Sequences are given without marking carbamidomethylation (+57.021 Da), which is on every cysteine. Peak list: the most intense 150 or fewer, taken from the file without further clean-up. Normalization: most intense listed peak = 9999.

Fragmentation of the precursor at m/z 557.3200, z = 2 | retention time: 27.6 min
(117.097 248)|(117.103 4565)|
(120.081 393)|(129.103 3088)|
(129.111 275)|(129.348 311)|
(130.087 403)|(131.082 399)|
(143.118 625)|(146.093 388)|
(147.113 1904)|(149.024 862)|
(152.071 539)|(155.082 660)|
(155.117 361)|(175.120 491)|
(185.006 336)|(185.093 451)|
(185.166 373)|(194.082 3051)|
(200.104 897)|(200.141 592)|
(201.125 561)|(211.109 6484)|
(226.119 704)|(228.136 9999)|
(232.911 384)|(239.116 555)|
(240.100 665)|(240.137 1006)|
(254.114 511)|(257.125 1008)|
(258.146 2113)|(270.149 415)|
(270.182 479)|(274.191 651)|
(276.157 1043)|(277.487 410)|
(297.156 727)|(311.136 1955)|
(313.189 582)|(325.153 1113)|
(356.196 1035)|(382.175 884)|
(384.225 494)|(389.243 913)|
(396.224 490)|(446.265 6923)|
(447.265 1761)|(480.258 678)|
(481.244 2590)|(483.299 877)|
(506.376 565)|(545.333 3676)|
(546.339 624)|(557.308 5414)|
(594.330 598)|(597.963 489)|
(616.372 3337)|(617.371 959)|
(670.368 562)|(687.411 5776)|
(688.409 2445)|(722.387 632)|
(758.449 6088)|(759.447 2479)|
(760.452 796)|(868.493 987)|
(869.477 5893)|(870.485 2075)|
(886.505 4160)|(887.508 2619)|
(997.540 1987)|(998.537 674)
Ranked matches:
  VQQAAAVGLEK [0.99]
PTMs: none
Monoisotopic mass: 1112.6190 Da
From protein: Tetratricopeptide repeat protein 21A (TTC21A, Q8NDW8)
Protein positions: 24-34
Protein's organism: Homo sapiens
Measured neutral mass: 1112.625 Da
Residues whose order the peaks leave open: V1-Q2
Ions assigned:
| m/z | ion |
|---|---|
| 129.103 | y1-H2O |
| 130.087 | y1-NH3 |
| 147.113 | y1 |
| 200.104 | int. QA |
| 200.141 | a2 |
| 211.109 | b2-NH3 |
| 228.136 | b2 |
| 257.125 | int. QQ |
| 258.146 | y2-H2O |
| 270.182 | int. VGL |
| 276.157 | y2 |
| 313.189 | int. AAAV |
| 356.196 | b3 |
| 389.243 | y3 |
| 446.265 | y4 |
| 447.265 | y4 iso1 |
| 480.258 | b5-H2O |
| 481.244 | b5-NH3 |
| 545.333 | y5 |
| 546.339 | y5 iso1 |
| 616.372 | y6 |
| 617.371 | y6 iso1 |
| 687.411 | y7 |
| 688.409 | y7 iso1 |
| 758.449 | y8 |
| 759.447 | y8 iso1 |
| 760.452 | y8 iso2 |
| 868.493 | y9-H2O |
| 869.477 | y9-NH3 |
| 870.485 | y9-NH3 iso1 |
| 886.505 | y9 |
| 887.508 | y9 iso1 |
| 997.540 | y10-NH3 |
| 998.537 | y10-NH3 iso1 |

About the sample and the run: Species of origin: Homo sapiens. The data were collected using HCD fragmentation.